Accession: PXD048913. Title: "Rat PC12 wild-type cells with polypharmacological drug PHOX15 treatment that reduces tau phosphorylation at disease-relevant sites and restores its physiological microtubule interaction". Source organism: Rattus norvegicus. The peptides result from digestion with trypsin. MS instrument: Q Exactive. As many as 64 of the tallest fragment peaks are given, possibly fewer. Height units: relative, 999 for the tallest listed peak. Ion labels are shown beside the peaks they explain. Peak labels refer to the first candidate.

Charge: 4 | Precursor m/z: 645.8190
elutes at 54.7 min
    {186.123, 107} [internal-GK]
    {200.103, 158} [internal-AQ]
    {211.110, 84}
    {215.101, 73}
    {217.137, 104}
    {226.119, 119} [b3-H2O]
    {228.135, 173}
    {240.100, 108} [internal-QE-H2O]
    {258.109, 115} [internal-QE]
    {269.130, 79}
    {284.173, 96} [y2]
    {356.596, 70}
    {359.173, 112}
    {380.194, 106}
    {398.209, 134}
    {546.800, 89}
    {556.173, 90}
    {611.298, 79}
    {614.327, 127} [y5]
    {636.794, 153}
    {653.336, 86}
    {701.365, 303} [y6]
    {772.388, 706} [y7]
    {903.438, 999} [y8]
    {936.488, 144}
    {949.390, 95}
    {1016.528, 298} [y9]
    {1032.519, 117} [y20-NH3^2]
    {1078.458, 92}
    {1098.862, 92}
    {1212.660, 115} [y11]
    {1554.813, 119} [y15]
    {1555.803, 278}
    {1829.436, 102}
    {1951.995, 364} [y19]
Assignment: ATAQQEPDGKPASSPVIMASQTTHK (high)
Precursor error: -7.0 ppm; Share of listed intensity explained: 63%; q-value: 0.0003; Taxon: Rattus norvegicus; Order taken from the database: A1-E6, P7-K10, P11-S14, P15-V16, Q21-T23, H24-K25